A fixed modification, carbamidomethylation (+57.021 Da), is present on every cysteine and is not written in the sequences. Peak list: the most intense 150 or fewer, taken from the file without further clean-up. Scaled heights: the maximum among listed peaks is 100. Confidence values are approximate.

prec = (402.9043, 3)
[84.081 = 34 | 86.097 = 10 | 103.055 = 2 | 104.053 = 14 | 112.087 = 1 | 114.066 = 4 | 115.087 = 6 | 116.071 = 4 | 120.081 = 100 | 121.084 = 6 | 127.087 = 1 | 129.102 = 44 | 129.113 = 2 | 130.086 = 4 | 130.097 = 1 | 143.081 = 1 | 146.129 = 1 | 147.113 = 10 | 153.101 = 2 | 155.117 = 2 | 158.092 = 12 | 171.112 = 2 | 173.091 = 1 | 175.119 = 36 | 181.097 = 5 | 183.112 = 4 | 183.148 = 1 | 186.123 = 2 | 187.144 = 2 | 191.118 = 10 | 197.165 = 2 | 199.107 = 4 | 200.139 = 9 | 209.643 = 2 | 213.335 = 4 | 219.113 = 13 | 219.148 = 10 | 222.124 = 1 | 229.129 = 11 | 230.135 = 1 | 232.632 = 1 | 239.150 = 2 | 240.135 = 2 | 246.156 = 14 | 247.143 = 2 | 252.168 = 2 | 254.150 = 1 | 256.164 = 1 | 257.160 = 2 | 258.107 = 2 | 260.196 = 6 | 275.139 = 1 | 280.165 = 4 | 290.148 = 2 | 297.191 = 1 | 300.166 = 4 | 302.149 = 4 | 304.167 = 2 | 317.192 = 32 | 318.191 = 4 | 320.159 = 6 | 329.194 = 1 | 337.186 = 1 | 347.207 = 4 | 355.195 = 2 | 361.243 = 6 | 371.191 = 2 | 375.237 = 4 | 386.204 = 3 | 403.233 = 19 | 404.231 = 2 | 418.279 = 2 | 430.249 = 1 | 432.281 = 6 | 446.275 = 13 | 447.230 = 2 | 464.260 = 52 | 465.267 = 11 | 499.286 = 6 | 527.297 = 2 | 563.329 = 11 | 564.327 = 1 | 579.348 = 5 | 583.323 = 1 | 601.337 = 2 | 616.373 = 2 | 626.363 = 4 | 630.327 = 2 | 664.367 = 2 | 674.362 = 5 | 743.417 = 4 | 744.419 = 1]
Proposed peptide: AKFVPTVFAAR
ID confidence: 99%
Competing matches: none
Mods: none; Elemental formula: C58H91N15O13; Calculated monoisotopic mass: 1205.6921 Da; Error: -0.8 ppm; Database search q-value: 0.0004; Neutral mass: 1205.691 Da; Residues whose order the peaks leave open: A1-K2, P5-T6
Fragment ions:
- 175.12: y1+
- 246.16: y2+
- 317.19: y3+
- 464.26: y4+
- 232.63: y4++
- 563.33: y5+
- 200.14: b2+
- 347.21: b3+
- 446.28: b4+
- 158.09: y1-NH3+
- 229.13: y2-NH3+
- 300.17: y3-NH3+
- 447.23: y4-NH3+
- 743.42: y7-H2O+
- 183.11: b2-NH3+
- 329.19: b3-H2O+
- 626.36: b6-H2O+
- 418.28: a4+
- 115.09: int AA-CO
- 143.08: int AA
- 171.11: int PT-CO
- 181.10: int PT-H2O
- 191.12: int FA-CO
- 199.11: int PT
- 219.11: int FA
- 219.15: int FV-CO
- 247.14: int FV
- 290.15: int FAA
- 375.24: int KFV
- 84.08: Imm-K-NH3
- 112.09: Imm-R-NH3
- 120.08: Imm-F
- 129.11: Imm-R
- 121.08: Imm-F iso1
- 465.27: y4+ iso1
- 564.33: y5+ iso1
- 744.42: y7-H2O+ iso1
Apparently also in the isolation window: KQELMFATLK [z=3] - y1+ 147.11, b2+ 257.16, y2+ 260.20, y3+ 361.24, b3+ 386.20, y4+ 432.28, b4+ 499.29, y5+ 579.35, b5+ 630.33

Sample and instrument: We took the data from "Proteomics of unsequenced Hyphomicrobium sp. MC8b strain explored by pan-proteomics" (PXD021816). Species: Hyphomicrobium sp. MC8b. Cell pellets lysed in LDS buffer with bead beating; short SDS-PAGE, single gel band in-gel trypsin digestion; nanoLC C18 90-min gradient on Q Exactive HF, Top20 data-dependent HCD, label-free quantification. Sample conditions: strain: MC8b; material: cells; medium: mineral minimal medium; time: exponential phase; genome: PRJEB40967. Protease: trypsin. Acquisition instrument: Q Exactive HF.